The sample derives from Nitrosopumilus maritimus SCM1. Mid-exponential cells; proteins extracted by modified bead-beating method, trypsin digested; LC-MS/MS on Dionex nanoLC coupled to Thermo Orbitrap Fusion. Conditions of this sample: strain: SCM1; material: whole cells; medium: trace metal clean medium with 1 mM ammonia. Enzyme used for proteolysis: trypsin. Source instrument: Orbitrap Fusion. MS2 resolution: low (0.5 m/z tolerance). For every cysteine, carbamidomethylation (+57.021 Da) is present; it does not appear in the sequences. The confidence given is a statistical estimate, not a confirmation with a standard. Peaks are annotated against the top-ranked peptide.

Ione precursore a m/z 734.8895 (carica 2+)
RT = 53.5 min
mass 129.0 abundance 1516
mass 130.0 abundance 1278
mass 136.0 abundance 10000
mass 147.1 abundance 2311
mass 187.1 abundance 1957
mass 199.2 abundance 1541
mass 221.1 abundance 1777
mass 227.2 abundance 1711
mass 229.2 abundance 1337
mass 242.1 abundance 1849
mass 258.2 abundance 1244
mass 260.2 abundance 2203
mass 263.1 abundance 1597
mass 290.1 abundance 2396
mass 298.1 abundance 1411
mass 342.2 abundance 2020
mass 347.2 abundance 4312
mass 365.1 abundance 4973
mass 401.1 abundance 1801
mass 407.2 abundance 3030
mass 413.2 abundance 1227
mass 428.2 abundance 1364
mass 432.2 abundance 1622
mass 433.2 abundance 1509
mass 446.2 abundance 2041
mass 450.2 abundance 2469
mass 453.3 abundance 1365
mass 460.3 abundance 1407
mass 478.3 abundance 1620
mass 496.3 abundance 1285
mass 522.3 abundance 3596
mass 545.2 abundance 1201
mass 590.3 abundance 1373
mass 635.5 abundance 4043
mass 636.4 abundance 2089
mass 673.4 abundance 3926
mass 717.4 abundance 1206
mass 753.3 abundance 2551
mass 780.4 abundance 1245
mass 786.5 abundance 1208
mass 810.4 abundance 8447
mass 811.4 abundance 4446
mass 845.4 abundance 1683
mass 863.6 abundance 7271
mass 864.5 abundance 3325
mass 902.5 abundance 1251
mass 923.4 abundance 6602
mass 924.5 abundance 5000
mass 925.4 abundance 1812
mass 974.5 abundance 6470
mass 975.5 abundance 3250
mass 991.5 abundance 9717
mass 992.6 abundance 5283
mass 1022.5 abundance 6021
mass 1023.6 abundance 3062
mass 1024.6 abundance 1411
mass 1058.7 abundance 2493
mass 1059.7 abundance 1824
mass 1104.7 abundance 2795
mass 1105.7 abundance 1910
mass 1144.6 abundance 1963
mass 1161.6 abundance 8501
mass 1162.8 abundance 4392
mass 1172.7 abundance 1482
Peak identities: 147.1 -> y1, 260.2 -> y2, 407.2 -> y3, 522.3 -> y4, 635.5 -> y5, 863.6 -> y7, 432.2 -> y7++, 991.5 -> y8, 496.3 -> y8++, 1104.7 -> y9, 1161.6 -> y10, 365.1 -> b4, 478.3 -> b5, 129.0 -> y1-H2O, 242.1 -> y2-H2O, 1144.6 -> y10-NH3, 290.1 -> b3-H2O, 347.2 -> b4-H2O, 450.2 -> a5, 717.4 -> y6-NH3 or b7-H2O, 136.0 -> immonium Y, 636.4 -> y5 iso1, 864.5 -> y7 iso1, 992.6 -> y8 iso1, 1105.7 -> y9 iso1, 1162.8 -> y10 iso1
Shortlist:
  GSYGLQEVIDFLK [99%]
Modifications: none; Precursor error: +2.4 ppm; Bond coverage: 9 of 12; Organism: Nitrosopumilus maritimus; Observed mass: 1467.764 Da; Residues the ladder does not order: G1-Y3, E7-V8